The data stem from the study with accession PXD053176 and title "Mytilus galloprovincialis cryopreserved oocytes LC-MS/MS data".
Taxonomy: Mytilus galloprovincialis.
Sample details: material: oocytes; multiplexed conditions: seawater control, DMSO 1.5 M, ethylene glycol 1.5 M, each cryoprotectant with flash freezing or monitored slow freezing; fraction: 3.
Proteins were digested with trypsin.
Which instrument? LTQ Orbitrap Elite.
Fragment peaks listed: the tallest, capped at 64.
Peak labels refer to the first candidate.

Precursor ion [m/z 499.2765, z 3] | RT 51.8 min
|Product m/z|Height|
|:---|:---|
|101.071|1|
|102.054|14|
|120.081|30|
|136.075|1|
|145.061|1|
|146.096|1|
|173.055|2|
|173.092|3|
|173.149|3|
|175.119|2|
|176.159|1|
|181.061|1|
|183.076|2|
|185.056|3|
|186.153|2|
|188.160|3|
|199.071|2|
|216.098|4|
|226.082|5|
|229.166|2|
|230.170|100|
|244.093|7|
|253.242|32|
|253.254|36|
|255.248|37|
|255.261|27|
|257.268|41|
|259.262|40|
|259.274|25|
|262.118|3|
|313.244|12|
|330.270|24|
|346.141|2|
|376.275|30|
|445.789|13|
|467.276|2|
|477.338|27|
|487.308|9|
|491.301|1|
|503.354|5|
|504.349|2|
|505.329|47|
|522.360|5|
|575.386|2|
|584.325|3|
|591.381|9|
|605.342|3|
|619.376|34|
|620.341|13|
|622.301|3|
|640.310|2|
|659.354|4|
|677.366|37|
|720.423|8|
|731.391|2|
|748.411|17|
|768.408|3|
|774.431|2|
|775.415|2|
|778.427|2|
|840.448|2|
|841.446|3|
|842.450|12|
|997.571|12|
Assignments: [(376.275, "y1"), (620.341, "y3"), (677.366, "y4"), (505.329, "b2"), (619.376, "b3"), (748.411, "b4"), (487.308, "y2-H2O"), (659.354, "y4-H2O"), (731.391, "b4-NH3"), (330.270, "a1"), (477.338, "a2"), (591.381, "a3"), (720.423, "a4"), (244.093, "internal AGD"), (102.054, "imm E"), (120.081, "imm F"), (230.170, "whole tag")]
Call: K[TMT6plex]FNEAGDEK[TMT6plex]
Confidence in the match: 85%
Other possibilities: another sequence or form, probability 15%
Mods: a TMT 6/10/11-plex tag on K1 and a TMT 6/10/11-plex tag on K9 | Molecular formula: C60[13C]8H108N14[15N]2O21 | Cleavages seen: 6 of 8 | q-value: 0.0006 | Protein match: ATP synthase subunit alpha (MGAL_10B056553, A0A8B6CRC1) | Protein's organism: Mytilus galloprovincialis | Precursor neutral mass: 1494.808 Da